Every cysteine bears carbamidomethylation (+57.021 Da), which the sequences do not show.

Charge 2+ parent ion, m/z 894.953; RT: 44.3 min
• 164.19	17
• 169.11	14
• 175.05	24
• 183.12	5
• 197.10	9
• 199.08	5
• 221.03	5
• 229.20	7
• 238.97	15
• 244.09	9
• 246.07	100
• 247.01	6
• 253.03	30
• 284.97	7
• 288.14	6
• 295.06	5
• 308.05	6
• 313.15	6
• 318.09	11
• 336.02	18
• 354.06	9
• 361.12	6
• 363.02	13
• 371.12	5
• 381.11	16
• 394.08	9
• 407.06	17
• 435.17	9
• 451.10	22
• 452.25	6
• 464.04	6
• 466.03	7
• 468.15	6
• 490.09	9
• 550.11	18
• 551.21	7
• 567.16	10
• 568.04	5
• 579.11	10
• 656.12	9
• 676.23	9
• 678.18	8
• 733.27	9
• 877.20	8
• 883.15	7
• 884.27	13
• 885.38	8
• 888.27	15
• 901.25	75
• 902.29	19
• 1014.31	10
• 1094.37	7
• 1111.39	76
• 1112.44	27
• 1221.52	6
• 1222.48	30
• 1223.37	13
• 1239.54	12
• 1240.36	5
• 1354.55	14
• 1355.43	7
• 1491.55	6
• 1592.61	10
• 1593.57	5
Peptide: VPTHDQPIPAGSVEDAR - 0.99
PTMs: none | Monoisotopic mass: 1787.8802 Da | Protein: Uncharacterized protein ORF79 (ORF79, F1D1A1) | Position in protein: 246-262 | Measured neutral mass: 1787.891 Da | Order not fixed by the main ion series: V1-P2, P9-A10, S12-V13
Fragment annotation:
a2	169.11
y1	175.05
b2	197.10
y2	246.07
y3	361.12
a4	407.06
b4	435.17
y9++	451.10
y4	490.09
b5	550.11
b5 isotope	551.21
y6	676.23
b6	678.18
y7	733.27
y9-H2O	883.15
y9-NH3	884.27
y9-NH3 isotope	885.38
b8	888.27
y9	901.25
y9 isotope	902.29
y10	1014.31
y11-NH3	1094.37
y11	1111.39
y11 isotope	1112.44
y12-H2O	1221.52
y12-NH3	1222.48
y12-NH3 isotope	1223.37
y12	1239.54
y12 isotope	1240.36
y13	1354.55
y13 isotope	1355.43
y14	1491.55
y15	1592.61
y15 isotope	1593.57

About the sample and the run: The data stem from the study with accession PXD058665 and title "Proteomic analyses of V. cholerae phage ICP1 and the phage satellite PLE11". The study's record names Vibrio cholerae O1 biovar El Tor str. N16961 and Vibrio phage ICP1_2006_E. Experimental condition: strain: ICP1_2006_Dha_E deltaCRISPR deltacas2-3; material: purified ICP1 virions; genotype: PLE-negative host; treatment: infection with ICP1_2006_Dha_E deltaCRISPR deltacas2-3 at MOI 2.5. Digestion: trypsin. Measured on Orbitrap Fusion Lumos (HCD). MS2 resolution: low (0.5 m/z tolerance).